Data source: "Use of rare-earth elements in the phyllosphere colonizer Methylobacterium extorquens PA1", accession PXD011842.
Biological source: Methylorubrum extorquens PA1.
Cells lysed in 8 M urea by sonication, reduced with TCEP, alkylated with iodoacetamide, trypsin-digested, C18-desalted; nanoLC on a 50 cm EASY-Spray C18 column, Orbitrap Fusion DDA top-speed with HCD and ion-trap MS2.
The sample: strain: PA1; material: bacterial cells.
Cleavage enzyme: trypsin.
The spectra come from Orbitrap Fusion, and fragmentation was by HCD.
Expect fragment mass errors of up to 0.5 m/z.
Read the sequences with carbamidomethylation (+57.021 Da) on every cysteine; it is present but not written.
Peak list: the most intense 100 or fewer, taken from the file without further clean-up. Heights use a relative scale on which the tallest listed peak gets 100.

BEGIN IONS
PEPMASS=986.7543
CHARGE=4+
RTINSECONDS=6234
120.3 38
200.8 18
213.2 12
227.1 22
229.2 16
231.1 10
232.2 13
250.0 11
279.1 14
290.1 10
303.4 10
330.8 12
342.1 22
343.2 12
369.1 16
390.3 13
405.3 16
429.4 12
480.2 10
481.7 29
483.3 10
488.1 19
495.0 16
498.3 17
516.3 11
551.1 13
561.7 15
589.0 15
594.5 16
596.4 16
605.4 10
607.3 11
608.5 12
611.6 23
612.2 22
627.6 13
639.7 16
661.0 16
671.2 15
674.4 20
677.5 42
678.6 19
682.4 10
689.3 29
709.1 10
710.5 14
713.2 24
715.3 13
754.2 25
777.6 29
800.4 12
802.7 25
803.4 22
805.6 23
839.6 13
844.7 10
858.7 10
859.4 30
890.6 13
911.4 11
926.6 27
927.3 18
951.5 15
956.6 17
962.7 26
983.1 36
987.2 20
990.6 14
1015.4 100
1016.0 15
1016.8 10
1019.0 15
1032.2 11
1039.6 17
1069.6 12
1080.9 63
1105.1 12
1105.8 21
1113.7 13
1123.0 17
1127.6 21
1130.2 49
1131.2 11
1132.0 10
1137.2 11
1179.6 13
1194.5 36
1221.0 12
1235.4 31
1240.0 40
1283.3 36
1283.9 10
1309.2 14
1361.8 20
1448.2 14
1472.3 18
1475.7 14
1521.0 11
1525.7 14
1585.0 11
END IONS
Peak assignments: imm. F at 120.3 | y2-NH3 at 229.2 | y8++ at 405.3 | y6 at 596.4 | y20+++ at 677.5 | y20++ at 1015.4 | y21++ at 1080.9 | y22++ at 1130.2 | y27++ at 1361.8
Sequence: ELPEAAEAFYTSASAFVMPVVEIDGKPLGDGRPGPVAR (prob. 0.90)
Formula: C177H275N45O55S
Precursor error: +1.4 ppm
Bonds covered: 6 of 37
Neutral mass: 3942.988 Da
Order not shown by the fragments: E1-T11, S12-F16, P19-D30, G31-R32, P33-R38